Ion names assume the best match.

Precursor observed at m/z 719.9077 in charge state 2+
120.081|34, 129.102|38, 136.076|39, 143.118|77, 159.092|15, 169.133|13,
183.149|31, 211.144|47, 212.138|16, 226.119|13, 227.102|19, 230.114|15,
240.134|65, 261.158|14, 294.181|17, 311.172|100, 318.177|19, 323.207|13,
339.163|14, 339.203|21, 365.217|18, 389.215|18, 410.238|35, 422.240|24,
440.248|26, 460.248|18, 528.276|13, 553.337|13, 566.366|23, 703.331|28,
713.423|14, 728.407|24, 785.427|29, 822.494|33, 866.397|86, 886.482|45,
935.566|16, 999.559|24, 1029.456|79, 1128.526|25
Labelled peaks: {"y6": 728.407, "y7": 785.427, "y8": 886.482, "y9": 999.559, "b2": 211.144, "b4": 440.248, "b5": 553.337, "y9-CH4SO": 935.566, "b3-H2O": 294.181, "b4-H2O": 422.240, "a2": 183.149}
Top hit: [Delta:H(2)C(2)]-LATQLTGPVM[Oxidation]PIR (doubtful, 35%)
Observed mass: 1437.801 Da

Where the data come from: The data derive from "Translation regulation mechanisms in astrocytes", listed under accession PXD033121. The biological material was derived from Mus musculus. The peptides come from proteins digested with trypsin. Fragmentation: HCD; instrument: Q Exactive HF.